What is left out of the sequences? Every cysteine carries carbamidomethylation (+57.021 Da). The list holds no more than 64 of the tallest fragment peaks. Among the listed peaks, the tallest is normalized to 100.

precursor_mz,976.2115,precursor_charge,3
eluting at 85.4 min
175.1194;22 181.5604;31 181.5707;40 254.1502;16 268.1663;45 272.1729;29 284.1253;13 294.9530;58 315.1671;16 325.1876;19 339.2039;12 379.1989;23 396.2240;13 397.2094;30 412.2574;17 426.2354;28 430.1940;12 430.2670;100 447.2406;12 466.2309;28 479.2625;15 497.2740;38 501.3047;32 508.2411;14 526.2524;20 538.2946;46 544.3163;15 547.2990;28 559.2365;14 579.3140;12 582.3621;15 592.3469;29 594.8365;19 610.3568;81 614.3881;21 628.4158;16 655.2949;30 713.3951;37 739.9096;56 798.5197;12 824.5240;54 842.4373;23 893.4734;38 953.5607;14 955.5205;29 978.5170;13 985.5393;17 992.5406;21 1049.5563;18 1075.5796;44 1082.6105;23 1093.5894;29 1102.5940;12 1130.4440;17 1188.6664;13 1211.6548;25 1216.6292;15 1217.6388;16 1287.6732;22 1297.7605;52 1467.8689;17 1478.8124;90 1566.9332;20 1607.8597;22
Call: TGPK[Acetyl]ALPDAVTIIEPK[Acetyl]EEEPILAPSVK (high, 85%)
Modified residues: acetylation on K4 and acetylation on K16
Mass error: +6.0 ppm
Share of listed intensity explained: 64%
Backbone bonds with an ion: 15 of 26
Species: Saccharomyces cerevisiae
Precursor neutral mass: 2925.613 Da
Residues the ladder does not order: T1-K4, P7-A9, P15-K16, P20-I21, P24-K27
Assigned peaks:
268.1663: internal-PK[Acetyl]
284.1253: internal-PDA
325.1876: internal-GPK[Acetyl]
339.2039: internal-PK[Acetyl]A
379.1989: internal-EPK[Acetyl]-H2O
396.2240: internal-GPK[Acetyl]A
397.2094: internal-EPK[Acetyl]
412.2574: y(4)-H2O
426.2354: b(4)
430.2670: y(4)
447.2406: b(9)^2
479.2625: b(5)-H2O
497.2740: b(5)
501.3047: y(5)
526.2524: internal-EPK[Acetyl]E
538.2946: b(11)-H2O^2
547.2990: b(11)^2
582.3621: a(6)
592.3469: b(6)-H2O
594.8365: b(12)-H2O^2
610.3568: b(6)
614.3881: y(6)
655.2949: internal-PK[Acetyl]EEE
739.9096: y(13)^2
824.5240: y(8)
893.4734: b(9)
953.5607: y(9)
978.5170: b(18)-H2O^2
992.5406: b(10)
1075.5796: b(11)-H2O
1082.6105: y(10)
1093.5894: b(11)
1188.6664: b(12)-H2O
1211.6548: y(11)
1478.8124: y(13)
1607.8597: y(14)

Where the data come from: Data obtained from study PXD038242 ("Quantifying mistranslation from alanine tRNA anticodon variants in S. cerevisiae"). The specimen is from Saccharomyces cerevisiae. Recorded for this sample: material: cells; medium: medium lacking leucine and uracil. Digestion enzyme: trypsin. Which instrument and fragmentation? Orbitrap Eclipse and HCD.